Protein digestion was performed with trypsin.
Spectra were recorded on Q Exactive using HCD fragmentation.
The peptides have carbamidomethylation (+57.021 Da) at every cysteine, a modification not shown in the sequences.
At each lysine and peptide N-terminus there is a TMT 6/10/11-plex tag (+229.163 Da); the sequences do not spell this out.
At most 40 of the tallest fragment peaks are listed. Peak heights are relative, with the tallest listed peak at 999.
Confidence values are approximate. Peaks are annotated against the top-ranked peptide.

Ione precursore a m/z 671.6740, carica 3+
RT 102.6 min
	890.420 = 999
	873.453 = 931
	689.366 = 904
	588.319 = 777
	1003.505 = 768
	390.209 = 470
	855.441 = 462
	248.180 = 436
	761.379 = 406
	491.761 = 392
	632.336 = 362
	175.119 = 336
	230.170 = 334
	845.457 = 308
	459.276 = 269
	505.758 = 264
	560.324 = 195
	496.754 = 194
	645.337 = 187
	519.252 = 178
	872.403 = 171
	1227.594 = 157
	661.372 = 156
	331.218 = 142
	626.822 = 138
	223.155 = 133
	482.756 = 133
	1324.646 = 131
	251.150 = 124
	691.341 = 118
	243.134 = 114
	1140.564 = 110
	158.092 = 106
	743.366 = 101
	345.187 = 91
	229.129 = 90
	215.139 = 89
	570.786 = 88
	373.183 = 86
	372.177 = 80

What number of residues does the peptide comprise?
16 amino acid residues.

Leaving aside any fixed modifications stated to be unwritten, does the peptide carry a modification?
No modifications to list.

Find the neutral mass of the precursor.
Result 2012.000 Da; calc: (m/z − 1.00728) × 3.

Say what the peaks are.
175.12 -> y1, 390.21 -> y4, 519.25 -> y5, 632.34 -> y6, 761.38 -> y7, 890.42 -> y8, 1003.51 -> y9, 1140.56 -> y10, 570.79 -> y10++, 1227.59 -> y11, 1324.65 -> y12, 331.22 -> b1, 459.28 -> b2, 588.32 -> b3, 689.37 -> b4, 873.45 -> b6, 505.76 -> b7++, 626.82 -> b9++, 691.34 -> b10++, 158.09 -> y1-NH3, 229.13 -> y2-NH3, 373.18 -> y4-NH3, 743.37 -> y7-H2O, 872.40 -> y8-H2O, 855.44 -> b6-H2O, 496.75 -> b7-H2O++, 560.32 -> a3, 661.37 -> a4, 845.46 -> a6, 215.14 -> LE-CO internal, 223.16 -> HL-CO internal, 243.13 -> LE internal, 251.15 -> HL internal, 372.18 -> LEE internal, 230.17 -> intact tag

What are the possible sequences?
TQETPSHLEELEGSAR (99%)

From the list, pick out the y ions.
y1, y4, y5, y6, y7, y8, y9, y10, y11 and y12.

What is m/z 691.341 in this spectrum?
m/z 691.341 = b10++; the first 10 residues (TQETPSHLEE), charge 2+.

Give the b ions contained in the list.
b1, b2, b3, b4, b6, b7, b9 and b10.